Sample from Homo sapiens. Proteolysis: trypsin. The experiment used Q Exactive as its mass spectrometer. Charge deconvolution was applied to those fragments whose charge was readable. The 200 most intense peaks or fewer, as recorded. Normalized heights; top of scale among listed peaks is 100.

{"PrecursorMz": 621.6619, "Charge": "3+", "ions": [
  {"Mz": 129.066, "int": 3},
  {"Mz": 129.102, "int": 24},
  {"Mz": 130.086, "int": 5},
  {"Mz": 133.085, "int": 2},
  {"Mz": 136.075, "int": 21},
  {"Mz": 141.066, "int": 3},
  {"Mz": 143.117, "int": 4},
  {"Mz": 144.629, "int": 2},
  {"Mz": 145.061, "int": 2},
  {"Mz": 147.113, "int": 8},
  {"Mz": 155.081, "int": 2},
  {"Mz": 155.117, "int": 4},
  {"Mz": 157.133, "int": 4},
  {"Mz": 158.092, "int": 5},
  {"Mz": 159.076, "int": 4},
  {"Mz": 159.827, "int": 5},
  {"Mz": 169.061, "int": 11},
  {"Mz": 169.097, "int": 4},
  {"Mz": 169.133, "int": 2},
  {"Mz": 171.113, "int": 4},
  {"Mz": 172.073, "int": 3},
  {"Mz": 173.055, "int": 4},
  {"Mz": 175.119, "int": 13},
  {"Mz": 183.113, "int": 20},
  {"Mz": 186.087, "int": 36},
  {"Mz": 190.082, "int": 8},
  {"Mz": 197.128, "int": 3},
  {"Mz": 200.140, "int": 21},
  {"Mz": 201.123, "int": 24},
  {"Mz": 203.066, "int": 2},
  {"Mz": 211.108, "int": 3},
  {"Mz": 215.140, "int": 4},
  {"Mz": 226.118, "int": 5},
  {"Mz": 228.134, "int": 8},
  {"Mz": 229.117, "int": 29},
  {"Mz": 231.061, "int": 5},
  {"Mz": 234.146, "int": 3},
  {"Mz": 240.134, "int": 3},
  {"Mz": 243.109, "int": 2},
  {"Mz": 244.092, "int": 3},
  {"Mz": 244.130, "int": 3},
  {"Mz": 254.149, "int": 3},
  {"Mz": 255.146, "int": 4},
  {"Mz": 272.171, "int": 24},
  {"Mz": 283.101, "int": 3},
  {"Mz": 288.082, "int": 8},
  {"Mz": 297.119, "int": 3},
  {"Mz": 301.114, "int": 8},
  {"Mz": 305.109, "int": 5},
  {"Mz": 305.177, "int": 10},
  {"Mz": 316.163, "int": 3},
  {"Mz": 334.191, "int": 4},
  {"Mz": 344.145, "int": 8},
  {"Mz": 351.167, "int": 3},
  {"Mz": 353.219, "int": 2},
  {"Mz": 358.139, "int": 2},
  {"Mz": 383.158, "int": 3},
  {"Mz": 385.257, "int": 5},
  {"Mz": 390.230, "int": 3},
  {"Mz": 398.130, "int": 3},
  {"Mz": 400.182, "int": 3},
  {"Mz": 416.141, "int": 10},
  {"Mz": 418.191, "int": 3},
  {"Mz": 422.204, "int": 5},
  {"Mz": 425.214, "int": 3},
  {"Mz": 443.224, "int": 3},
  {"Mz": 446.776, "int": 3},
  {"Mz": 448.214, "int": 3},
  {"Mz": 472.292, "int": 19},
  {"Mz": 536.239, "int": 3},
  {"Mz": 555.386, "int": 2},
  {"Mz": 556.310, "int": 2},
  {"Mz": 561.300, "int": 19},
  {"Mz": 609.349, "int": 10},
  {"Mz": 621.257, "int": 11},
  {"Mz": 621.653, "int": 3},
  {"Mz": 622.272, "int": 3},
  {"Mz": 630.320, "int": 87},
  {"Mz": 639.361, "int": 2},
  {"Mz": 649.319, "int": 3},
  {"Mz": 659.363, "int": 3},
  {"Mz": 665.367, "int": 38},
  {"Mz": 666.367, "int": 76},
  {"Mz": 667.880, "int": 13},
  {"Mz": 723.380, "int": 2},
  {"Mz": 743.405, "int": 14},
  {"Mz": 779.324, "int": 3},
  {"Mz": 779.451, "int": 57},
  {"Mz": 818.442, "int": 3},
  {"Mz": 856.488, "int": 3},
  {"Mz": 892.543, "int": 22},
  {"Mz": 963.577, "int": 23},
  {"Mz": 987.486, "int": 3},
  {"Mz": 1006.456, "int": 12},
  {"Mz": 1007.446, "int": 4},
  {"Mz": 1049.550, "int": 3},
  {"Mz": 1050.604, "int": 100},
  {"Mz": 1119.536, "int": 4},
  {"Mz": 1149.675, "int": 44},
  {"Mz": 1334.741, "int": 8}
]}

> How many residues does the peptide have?
18 amino acid residues.

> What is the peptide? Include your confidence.
IDDGQGQVSAILGHSLPR (prob. 0.99)

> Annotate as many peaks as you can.
1050.604 (y10); 666.367 (y6); 779.451 (y7); 1149.675 (y11); 186.087 (internal-GQ); 229.117 (b2); 272.171 (y2); 201.123 (a2); 963.577 (y9); 892.543 (y8); 472.292 (y4); 175.119 (y1); 667.880 (y13++); 609.349 (y5); 305.177 (y5++); 416.141 (internal-DDGQ); 228.134 (y4-NH3++); 344.145 (b3); 301.114 (internal-DGQ); 1334.741 (y13); 288.082 (internal-DDG); 231.061 (internal-DD); 385.257 (y3); 158.092 (y1-NH3); 171.113 (internal-LG); 173.055 (internal-DG); 159.076 (internal-SA); 143.117 (internal-LG-CO); 255.146 (y2-NH3); 141.066 (internal-SA-H2O); 390.230 (y7++); 383.158 (b4-H2O); 659.363 (y13-NH3++); 211.108 (b2-H2O); 446.776 (y8++); 203.066 (internal-DD-CO); 243.109 (internal-GQG); 639.361 (y12++); 145.061 (internal-DG-CO)

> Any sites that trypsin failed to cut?
No missed cleavages.